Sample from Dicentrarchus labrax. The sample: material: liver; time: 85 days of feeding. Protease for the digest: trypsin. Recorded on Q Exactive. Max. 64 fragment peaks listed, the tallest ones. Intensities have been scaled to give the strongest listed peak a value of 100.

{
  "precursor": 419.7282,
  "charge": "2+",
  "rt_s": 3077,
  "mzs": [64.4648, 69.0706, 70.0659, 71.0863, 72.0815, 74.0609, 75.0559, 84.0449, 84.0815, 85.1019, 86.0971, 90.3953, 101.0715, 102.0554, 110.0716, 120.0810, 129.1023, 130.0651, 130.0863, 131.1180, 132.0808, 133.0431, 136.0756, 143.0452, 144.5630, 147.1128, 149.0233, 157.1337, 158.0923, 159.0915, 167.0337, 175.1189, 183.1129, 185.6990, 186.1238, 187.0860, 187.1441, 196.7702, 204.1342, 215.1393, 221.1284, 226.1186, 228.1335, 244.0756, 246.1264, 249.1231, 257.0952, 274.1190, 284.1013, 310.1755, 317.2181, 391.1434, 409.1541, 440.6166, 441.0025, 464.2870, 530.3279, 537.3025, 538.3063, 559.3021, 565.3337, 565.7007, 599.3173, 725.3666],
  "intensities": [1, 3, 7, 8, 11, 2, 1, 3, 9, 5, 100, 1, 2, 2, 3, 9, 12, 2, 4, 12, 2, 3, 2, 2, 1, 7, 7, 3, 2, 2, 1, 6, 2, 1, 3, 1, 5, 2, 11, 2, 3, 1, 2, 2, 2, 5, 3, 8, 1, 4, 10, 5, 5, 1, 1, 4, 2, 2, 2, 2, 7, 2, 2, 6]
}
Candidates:
* IC(cam)TFLGK (very high)
PTMs: carbamidomethylation on C2
Molecular formula: C38H63N9O10S
Calculated mass: 837.4419 Da
Bonds covered: 6 of 6
Protein: Sulfotransferase (sult3st1, A0A8C4E6I1)
Peak assignments: 74.0609 -> imm. T, 84.0815 -> imm. K-NH3, 86.0971 -> imm. L/I, 120.0810 -> imm. F, 129.1023 -> y1-H2O, 130.0863 -> y1-NH3, 133.0431 -> imm. C(cam), 147.1128 -> y1, 186.1238 -> y2-H2O, 204.1342 -> y2, 221.1284 -> TF-CO internal, 246.1264 -> a2, 249.1231 -> TF internal, 274.1190 -> b2, 317.2181 -> y3, 391.1434 -> C(cam)TF-H2O internal, 409.1541 -> C(cam)TF internal, 464.2870 -> y4, 565.3337 -> y5, 725.3666 -> y6